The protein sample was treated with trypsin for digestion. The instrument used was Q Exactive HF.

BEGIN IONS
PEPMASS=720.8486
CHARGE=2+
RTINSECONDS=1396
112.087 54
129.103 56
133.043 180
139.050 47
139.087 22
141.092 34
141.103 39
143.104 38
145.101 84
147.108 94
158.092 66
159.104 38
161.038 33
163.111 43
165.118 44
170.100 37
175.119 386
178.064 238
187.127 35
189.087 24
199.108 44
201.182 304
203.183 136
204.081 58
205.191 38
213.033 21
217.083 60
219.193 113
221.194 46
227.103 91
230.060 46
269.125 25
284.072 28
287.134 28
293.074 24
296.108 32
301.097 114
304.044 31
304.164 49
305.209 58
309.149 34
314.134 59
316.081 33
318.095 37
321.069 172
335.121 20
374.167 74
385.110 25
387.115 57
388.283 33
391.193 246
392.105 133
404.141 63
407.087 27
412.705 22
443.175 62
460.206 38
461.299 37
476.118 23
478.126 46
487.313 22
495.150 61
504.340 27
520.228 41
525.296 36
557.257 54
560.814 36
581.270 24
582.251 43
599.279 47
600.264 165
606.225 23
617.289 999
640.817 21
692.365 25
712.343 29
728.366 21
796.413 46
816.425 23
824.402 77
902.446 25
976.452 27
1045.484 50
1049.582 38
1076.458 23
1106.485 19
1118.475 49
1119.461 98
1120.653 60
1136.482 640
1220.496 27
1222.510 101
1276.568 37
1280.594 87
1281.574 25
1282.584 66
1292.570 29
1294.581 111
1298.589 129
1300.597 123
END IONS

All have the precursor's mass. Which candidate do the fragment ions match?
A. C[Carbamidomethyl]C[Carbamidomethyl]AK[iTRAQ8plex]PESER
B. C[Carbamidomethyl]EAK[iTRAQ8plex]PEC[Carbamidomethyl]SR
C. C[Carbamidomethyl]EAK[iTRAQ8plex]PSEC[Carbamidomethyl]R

Pick A, C[Carbamidomethyl]C[Carbamidomethyl]AK[iTRAQ8plex]PESER. Matched fragment ions of the b and y series: 13 for A, 1 for B and 1 for C.

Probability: 99%
Ions assigned:
175.119 → y1
304.164 → y2
391.193 → y3
520.228 → y4
617.289 → y5
309.149 → y5^2
1049.582 → y6
525.296 → y6^2
560.814 → y7^2
321.069 → b2
392.105 → b3
824.402 → b4
412.705 → b4^2
158.092 → y1-NH3
287.134 → y2-NH3
374.167 → y3-NH3
599.279 → y5-H2O
600.264 → y5-NH3
133.043 → a1
293.074 → a2
796.413 → a4
712.343 → precursor-NH3^2
314.134 → int(PES)
443.175 → int(PESE)
112.087 → immonium R-NH3